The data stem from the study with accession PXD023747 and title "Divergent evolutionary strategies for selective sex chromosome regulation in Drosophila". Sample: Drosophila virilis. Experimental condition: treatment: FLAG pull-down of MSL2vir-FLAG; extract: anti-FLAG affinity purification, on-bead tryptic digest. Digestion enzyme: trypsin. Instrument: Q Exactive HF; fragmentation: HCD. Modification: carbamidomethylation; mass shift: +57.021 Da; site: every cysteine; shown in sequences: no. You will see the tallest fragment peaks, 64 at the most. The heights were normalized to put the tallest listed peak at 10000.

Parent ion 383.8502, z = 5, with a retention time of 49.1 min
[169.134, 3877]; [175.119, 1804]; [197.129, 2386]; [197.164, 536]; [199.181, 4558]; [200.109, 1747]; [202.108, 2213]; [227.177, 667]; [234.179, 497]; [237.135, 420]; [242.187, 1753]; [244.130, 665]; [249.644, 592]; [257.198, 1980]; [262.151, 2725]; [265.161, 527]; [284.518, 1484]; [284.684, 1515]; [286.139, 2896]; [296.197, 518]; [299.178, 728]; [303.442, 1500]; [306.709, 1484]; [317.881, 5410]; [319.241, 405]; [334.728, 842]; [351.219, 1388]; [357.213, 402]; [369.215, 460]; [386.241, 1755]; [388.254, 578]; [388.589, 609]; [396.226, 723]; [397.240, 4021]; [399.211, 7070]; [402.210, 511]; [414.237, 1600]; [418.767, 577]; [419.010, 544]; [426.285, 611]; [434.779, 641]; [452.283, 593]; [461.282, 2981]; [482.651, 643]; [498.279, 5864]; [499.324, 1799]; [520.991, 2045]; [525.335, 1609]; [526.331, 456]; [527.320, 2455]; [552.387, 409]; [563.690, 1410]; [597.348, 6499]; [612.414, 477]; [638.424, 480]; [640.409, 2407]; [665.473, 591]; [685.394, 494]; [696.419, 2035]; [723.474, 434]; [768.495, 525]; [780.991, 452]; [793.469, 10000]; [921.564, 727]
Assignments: y7 at 793.47 | y3 at 399.21 | y5 at 597.35 | y4 at 498.28 | a2 at 199.18 | y7²⁺ at 397.24 | b3-H2O²⁺ at 169.13 | y8²⁺ at 461.28 | internal-DGL at 286.14 | y2 at 262.15 | b5 at 527.32 | b6 at 640.41 | internal-PV at 197.13 | y14³⁺ at 520.99 | y6 at 696.42 | internal-KK at 257.20 | y1 at 175.12 | a5 at 499.32 | internal-IK at 242.19 | y3²⁺ at 200.11 | y9²⁺ at 525.34 | internal-IKDG at 414.24 | y15³⁺ at 563.69 | y5²⁺ at 299.18 | y8 at 921.56 | b2 at 227.18 | internal-KD at 244.13 | y13³⁺ at 482.65 | y10³⁺ isotope at 388.59 | b4-H2O at 452.28 | y4²⁺ at 249.64 | y10³⁺ at 388.25 | y7³⁺ at 265.16 | internal-PVV at 296.20 | y11²⁺ at 638.42 | a6 at 612.41 | y14²⁺ at 780.99 | y13²⁺ at 723.47 | internal-VH at 237.14 | internal-IKD at 357.21
ID: LIKDGLIIKKPVVVHSR (high, 99%)
Modified residues: none
Calculated mass: 1914.2142 Da
Bonds covered: 15 of 16
From protein: Ribosomal protein L19 (Dvir\GJ22263, B4LL16)
Residues: 44-60
Protein's organism: Drosophila virilis
Order not shown by the fragments: none